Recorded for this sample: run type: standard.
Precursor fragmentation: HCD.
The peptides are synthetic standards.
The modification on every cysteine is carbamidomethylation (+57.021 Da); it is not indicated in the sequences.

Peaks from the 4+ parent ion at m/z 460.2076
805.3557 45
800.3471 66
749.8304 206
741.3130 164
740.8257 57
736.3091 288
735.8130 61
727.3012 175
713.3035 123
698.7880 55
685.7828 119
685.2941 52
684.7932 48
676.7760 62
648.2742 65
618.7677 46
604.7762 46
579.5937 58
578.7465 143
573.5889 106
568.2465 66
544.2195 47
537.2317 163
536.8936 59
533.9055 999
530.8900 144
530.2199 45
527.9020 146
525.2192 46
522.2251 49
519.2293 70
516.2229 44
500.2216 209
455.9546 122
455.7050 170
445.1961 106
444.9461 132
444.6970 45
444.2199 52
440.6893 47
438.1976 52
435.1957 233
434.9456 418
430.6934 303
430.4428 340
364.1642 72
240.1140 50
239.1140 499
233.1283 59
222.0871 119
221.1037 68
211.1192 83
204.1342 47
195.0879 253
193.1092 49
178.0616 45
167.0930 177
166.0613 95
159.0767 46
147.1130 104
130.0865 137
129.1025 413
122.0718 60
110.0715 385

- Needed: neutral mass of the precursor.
  1836.801 Da, the result of (m/z minus 1.00728) times 4.

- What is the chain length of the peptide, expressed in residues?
  15 residues.

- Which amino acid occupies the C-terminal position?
  Lysine (K).

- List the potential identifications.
  #1 THTGERPYSCRECGK (confidence 0.99)

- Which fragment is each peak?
  110.0715 [H immonium] | 129.1025 [y1-H2O+] | 130.0865 [y1-NH3+] | 147.1130 [y1+] | 159.0767 [int. TG] | 204.1342 [y2+] | 211.1192 [a2+] | 221.1037 [b2-H2O+] | 239.1140 [b2+] | 364.1642 [y3+] | 434.9456 [y14++++] | 435.1957 [y14++++ isotope] | 438.1976 [y10+++] | 444.2199 [int. TGER] | 455.7050 [p-H2O++++] | 455.9546 [p-NH3++++] | 500.2216 [y12+++] | 530.2199 [y8++] | 533.9055 [y13+++] | 578.7465 [y9++] | 579.5937 [y14+++] | 740.8257 [y12-H2O++] | 741.3130 [y12-NH3++] | 749.8304 [y12++] | 800.3471 [y13++]